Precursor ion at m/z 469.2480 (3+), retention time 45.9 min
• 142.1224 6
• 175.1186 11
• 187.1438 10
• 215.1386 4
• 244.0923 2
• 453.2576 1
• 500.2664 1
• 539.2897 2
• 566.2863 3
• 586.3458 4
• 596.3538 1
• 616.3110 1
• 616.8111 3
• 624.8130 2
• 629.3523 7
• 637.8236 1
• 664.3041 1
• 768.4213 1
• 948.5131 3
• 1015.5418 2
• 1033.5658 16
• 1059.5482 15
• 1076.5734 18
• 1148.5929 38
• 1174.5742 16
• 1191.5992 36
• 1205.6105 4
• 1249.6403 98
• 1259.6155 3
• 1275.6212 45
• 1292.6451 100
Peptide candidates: {"ITDQYRPK[Carbamyl]WR": 0.65}
Measured neutral mass: 1404.722 Da
Peak identities: y1+ 175.1186, a2+ 187.1438, b2+ 215.1386, internal-DQ 244.0923, b9++ 616.3110, y4+ 629.3523, y9-H2O++ 637.8236, y5-NH3+ 768.4213, y6+ 948.5131, y7-NH3+ 1059.5482, y7+ 1076.5734, y8-NH3+ 1174.5742, y8+ 1191.5992, y9-NH3+ 1275.6212, y9+ 1292.6451

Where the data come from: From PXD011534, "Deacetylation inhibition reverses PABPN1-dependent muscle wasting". The sample was sourced from Mus musculus. Experimental condition: genotype: PABPN1 knockdown (shRNA); extract: acetyl-lysine peptide enrichment. The digesting enzyme was trypsin. The experiment used Q Exactive as its mass spectrometer.